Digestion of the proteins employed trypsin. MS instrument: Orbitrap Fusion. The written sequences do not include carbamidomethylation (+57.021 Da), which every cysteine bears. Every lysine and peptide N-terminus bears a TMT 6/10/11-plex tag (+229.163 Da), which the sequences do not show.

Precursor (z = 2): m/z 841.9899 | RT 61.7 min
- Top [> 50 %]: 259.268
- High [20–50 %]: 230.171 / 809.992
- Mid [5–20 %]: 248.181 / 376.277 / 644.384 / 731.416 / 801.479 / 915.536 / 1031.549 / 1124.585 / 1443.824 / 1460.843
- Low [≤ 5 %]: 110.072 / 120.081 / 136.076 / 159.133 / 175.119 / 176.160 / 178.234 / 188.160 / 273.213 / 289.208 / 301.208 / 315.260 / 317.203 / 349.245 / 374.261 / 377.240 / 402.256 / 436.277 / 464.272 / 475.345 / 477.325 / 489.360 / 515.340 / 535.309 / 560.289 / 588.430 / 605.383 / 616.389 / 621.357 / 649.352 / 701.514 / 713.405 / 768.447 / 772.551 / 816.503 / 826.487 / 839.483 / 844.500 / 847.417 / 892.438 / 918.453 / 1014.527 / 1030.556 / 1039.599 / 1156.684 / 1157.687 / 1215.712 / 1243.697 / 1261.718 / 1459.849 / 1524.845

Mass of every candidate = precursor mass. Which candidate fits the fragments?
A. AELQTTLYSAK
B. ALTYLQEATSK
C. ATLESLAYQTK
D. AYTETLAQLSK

ATLESLAYQTK, option C.

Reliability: secure
Assigned peaks:
- y1, 376.277
- y2, 477.325
- y3, 605.383
- y4, 768.447
- y5, 839.483
- y7, 1039.599
- b1, 301.208
- b2, 402.256
- b3, 515.340
- b4, 644.384
- b5, 731.416
- b6, 844.500
- b7, 915.536
- b5-H2O, 713.405
- b6-H2O, 826.487
- a1, 273.213
- a2, 374.261
- a4, 616.389
- a6, 816.503
- immonium Y, 136.076
- tag ion, 230.171